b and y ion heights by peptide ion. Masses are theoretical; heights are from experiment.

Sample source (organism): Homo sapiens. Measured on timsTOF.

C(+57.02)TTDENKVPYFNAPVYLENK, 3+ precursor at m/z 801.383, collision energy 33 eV
261.156 0.378 "y2"
262.086 0.129 "b2"
363.133 0.230 "b3"
390.198 0.396 "y3"
425.174 0.857 "b7^2"
431.737 0.751 "y7^2"
467.256 0.747 "y8^2"
474.708 0.599 "b8^2"
478.160 0.369 "b4"
503.282 0.300 "y4"
523.235 0.608 "b9^2"
597.811 0.442 "y10^2"
604.766 0.567 "b10^2"
607.203 0.401 "b5"
666.346 0.484 "y5"
678.300 0.424 "b11^2"
721.246 0.249 "b6"
727.869 0.774 "y12^2"
735.322 0.415 "b12^2"
765.414 0.194 "y6"
770.840 1.000 "b13^2"
849.341 0.221 "b7"
862.467 0.788 "y7"
868.901 0.332 "b15^2"
898.473 0.548 "y15^2"
933.504 0.171 "y8"
948.409 0.507 "b8"
950.433 0.120 "b16^2"
962.994 0.346 "y16^2"
1006.975 0.442 "b17^2"
1020.507 0.562 "y17^2"
1045.462 0.341 "b9"
1047.547 0.277 "y9"
1071.031 0.958 "y18^2"
1071.496 0.424 "b18^2"
1121.555 0.203 "y19^2"
1194.615 0.277 "y10"
1208.525 0.134 "b10"
1355.594 0.226 "b11"
1357.679 0.175 "y11"
1454.731 0.120 "y12"
1540.674 0.277 "b13"

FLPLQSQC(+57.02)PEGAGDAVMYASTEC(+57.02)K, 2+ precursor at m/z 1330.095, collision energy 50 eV
599.355 0.415 "b5"
624.266 0.341 "y5"
686.387 0.452 "b6"
858.366 0.481 "y7"
974.476 0.533 "b8"
989.407 0.244 "y8"
1331.561 1.000 "y12"
1685.715 0.311 "y16"

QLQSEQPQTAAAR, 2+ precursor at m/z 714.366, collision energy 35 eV
242.150 0.073 "b2"
317.193 0.193 "y3"
370.208 0.228 "b3"
388.230 0.264 "y4"
457.241 0.067 "b4"
489.278 0.145 "y5"
586.283 0.141 "b5"
617.337 0.075 "y6"
714.342 0.216 "b6"
714.389 1.000 "y7"
842.448 0.115 "y8"
939.453 0.082 "b8"
971.490 0.089 "y9"
1058.522 0.240 "y10"
1111.538 0.078 "b10"
1186.581 0.073 "y11"
1253.612 0.099 "b12"

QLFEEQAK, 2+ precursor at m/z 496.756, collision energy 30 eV
242.150 0.092 "b2"
346.208 0.112 "y3"
389.218 0.189 "b3"
475.251 0.268 "y4"
518.261 0.117 "b4"
604.294 0.464 "y5"
647.304 0.067 "b5"
751.362 1.000 "y6"
846.399 0.070 "b7"
864.446 0.181 "y7"

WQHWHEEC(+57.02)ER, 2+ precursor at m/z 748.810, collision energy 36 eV
315.145 0.688 "b2"
452.204 0.323 "b3"
464.192 0.948 "y3"
593.235 0.365 "y4"
638.283 0.542 "b4"
722.277 0.969 "y5"
775.342 0.667 "b5"
859.336 1.000 "y6"
904.385 0.417 "b6"
1045.416 0.542 "y7"
1182.474 0.385 "y8"